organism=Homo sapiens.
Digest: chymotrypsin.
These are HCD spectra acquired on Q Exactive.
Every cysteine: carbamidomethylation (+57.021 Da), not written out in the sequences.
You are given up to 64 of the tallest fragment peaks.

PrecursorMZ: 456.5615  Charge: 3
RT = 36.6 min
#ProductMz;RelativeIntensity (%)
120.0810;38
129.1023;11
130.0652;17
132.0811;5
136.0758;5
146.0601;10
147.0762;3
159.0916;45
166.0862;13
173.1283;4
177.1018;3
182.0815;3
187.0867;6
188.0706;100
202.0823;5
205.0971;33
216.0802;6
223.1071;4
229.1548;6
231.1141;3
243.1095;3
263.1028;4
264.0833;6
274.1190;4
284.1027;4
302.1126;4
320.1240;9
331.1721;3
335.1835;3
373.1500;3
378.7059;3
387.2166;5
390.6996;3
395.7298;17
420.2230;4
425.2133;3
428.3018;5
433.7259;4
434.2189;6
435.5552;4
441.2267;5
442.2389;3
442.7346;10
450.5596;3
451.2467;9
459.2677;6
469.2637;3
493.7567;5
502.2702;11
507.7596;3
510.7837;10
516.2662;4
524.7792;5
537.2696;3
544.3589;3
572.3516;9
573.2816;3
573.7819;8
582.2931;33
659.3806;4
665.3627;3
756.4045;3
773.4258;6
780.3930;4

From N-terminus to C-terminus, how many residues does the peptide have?
It contains 11 residues.

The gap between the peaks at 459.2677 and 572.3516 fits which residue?
The match is leucine or isoleucine (L/I): gap 113.0839, residue mass 113.0841.

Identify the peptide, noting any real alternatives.
SSRKISNQFDW
Match confidence: 99%
Other contenders: n/a

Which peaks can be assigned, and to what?
F immonium 120.0810
a(2)+ 147.0762
W immonium 159.0916
y(1)-H2O+ 187.0867
internal-SN 202.0823
y(1)+ 205.0971
internal-NQ 243.1095
internal-FD 263.1028
y(2)-H2O+ 302.1126
y(2)+ 320.1240
b(3)+ 331.1721
b(7)-NH3++ 378.7059
b(7)++ 387.2166
b(4)-NH3+ 442.2389
b(8)-NH3++ 442.7346
precursor-H2O+++ 450.5596
b(8)++ 451.2467
b(4)+ 459.2677
b(9)-NH3++ 516.2662
b(9)++ 524.7792
a(5)+ 544.3589
b(5)+ 572.3516
b(10)-NH3++ 573.7819
b(10)++ 582.2931
b(6)+ 659.3806
b(7)-NH3+ 756.4045
b(7)+ 773.4258

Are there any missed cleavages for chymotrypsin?
Cleavage did not occur after F9; the total is 1.

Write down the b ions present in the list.
b3, b4, b5, b6, b7, b8, b9 and b10.

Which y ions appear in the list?
y1 and y2.